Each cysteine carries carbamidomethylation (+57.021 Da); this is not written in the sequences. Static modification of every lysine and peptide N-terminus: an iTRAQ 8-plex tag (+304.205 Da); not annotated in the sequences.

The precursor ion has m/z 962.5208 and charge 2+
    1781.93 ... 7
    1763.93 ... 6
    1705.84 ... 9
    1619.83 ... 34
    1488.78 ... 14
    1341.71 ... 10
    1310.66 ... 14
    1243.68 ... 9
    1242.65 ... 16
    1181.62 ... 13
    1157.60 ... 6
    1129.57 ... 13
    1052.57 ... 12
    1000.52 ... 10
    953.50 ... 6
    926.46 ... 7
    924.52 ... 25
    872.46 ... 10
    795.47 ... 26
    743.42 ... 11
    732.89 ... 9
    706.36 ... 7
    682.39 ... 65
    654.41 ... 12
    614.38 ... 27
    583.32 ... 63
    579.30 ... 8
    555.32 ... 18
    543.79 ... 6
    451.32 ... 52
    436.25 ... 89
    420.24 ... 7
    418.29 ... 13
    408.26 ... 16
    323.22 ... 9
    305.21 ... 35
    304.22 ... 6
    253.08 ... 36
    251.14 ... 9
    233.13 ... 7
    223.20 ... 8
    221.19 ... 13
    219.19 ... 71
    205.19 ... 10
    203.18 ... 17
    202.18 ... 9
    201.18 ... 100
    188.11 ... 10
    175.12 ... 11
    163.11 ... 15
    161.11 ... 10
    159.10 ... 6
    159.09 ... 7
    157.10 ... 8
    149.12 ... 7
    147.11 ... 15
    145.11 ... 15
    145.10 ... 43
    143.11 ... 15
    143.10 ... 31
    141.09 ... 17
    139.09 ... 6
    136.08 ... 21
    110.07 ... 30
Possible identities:
1) MFVLEQEEYK (confidence 99%)
Modified residues: only the fixed ones; Formula: C74[13C]14H138N18[15N]2O25S; Error: -0.1 ppm; Matched intensity: 45%; Measured neutral mass: 1923.027 Da; Cleavage: one end was not made by the enzyme; Order not fixed by the main ion series: none
Matched peaks: 136.08: Imm-Y, 305.21: intact tag, 408.26: a1, 436.25: b1, 451.32: y1, 555.32: a2, 583.32: b2, 614.38: y2, 682.39: b3, 743.42: y3, 795.47: b4, 872.46: y4, 924.52: b5, 1000.52: y5, 1052.57: b6, 1129.57: y6, 1181.62: b7, 1242.65: y7, 1310.66: b8, 1341.71: y8, 1488.78: y9

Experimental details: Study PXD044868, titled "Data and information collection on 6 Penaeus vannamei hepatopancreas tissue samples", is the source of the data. organism=Penaeus vannamei. Experimental condition: material: hepatopancreas; treatment: white spot syndrome virus infection; time: 12 h post infection. Protease used: trypsin. The experiment used Q Exactive HF as its mass spectrometer.